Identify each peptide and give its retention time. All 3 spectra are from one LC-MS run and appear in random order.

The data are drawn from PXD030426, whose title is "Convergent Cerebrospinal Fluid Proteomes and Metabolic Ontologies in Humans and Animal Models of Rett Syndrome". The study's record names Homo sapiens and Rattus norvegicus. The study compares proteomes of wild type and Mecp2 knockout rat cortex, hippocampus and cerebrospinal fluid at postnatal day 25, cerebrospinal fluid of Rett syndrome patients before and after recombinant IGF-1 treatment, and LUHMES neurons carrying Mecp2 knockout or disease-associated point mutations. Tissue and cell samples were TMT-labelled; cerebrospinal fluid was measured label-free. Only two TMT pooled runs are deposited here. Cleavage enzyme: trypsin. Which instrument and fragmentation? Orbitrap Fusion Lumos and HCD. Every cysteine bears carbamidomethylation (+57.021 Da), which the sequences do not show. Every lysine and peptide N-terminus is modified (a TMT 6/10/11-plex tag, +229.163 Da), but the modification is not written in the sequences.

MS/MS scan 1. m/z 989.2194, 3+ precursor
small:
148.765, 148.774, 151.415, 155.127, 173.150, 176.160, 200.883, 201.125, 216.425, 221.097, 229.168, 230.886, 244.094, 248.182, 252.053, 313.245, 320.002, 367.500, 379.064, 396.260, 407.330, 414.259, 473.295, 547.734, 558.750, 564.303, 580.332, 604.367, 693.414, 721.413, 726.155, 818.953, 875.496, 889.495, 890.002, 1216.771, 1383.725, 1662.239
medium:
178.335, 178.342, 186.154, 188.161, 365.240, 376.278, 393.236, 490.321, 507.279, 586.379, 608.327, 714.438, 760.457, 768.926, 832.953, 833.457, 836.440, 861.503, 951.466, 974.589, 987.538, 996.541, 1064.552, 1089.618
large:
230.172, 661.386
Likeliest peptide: YNTIDDLKDQIVDLTVGNNK (99%)
Marked peaks: 201.125 int(TV), 230.172 cleaved tag, 244.094 int(DQ), 365.240 a1, 376.278 y1, 393.236 b1, 473.295 y2-NH3, 490.321 y2, 507.279 b2, 580.332 a3, 586.379 int(DLK), 604.367 y3, 608.327 b3, 661.386 y4, 693.414 a4, 714.438 int(LKDQ), 721.413 b4, 760.457 y5, 768.926 b9^2+, 832.953 b10^2+, 833.457 b10^2+ isotope, 836.440 b5, 861.503 y6, 889.495 b11^2+, 890.002 b11^2+ isotope, 951.466 b6, 974.589 y7, 987.538 b13-H2O^2+, 996.541 b13^2+, 1064.552 b7, 1089.618 y8
Eluted at 107.8 min

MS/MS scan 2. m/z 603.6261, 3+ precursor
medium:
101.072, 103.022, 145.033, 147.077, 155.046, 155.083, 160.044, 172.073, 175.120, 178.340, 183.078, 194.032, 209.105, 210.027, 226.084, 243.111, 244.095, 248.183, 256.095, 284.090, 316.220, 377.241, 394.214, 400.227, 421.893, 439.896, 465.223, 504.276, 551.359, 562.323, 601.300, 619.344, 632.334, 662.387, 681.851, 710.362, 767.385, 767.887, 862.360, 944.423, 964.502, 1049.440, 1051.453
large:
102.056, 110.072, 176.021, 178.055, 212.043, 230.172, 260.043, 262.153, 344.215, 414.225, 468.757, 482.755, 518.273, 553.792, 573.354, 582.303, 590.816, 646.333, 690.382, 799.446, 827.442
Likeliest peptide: FGQGAHHAAGQAGNEAG (99%)
Marked peaks: 101.072 Imm-Q, 102.056 Imm-E, 110.072 Imm-H, 147.077 y2, 172.073 int(GN), 209.105 int(AH), 226.084 int(NE-H2O), 230.172 cleaved tag, 243.111 int(GQG), 244.095 int(NE), 377.241 b1, 414.225 b6^2+, 482.755 b7^2+, 518.273 b8^2+, 553.792 b9^2+, 562.323 b3, 582.303 b10^2+, 619.344 b4, 646.333 b11^2+, 662.387 a5, 681.851 b12^2+, 690.382 b5, 710.362 b13^2+, 767.385 b14^2+, 767.887 b14^2+ isotope, 799.446 a6, 827.442 b6, 964.502 b7
Eluted at 27.2 min

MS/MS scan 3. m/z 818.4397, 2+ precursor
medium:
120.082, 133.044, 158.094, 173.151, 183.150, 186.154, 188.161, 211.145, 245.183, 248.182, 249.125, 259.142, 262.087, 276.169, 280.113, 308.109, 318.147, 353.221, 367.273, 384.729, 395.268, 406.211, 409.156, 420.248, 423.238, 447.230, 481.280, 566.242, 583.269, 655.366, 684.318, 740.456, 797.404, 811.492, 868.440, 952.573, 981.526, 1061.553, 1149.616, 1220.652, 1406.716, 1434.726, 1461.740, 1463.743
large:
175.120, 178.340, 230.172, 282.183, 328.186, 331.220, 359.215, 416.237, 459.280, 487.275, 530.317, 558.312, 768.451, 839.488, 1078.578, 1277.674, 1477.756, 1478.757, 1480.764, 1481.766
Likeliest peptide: EGAAPIAITCFTR (99%)
Marked peaks: 120.082 Imm-F, 133.044 Imm-C(cam), 158.094 y1-NH3, 175.120 y1, 183.150 int(PI-CO), 211.145 int(PI), 230.172 cleaved tag, 249.125 int(FT), 259.142 y2-NH3, 262.087 int(TC), 276.169 y2, 280.113 int(CF-CO), 282.183 int(API), 308.109 int(CF), 331.220 a1, 353.221 int(AAPI), 359.215 b1, 395.268 int(PIAI), 406.211 y3-NH3, 409.156 int(TCF), 416.237 b2, 423.238 y3, 459.280 a3, 487.275 b3, 530.317 a4, 558.312 b4, 566.242 y4-NH3, 583.269 y4, 655.366 b5, 684.318 y5, 740.456 a6, 768.451 b6, 797.404 y6, 811.492 a7, 839.488 b7, 868.440 y7, 952.573 b8, 981.526 y8, 1061.553 y9-NH3, 1078.578 y9, 1149.616 y10, 1220.652 y11, 1277.674 y12
Eluted at 73.3 min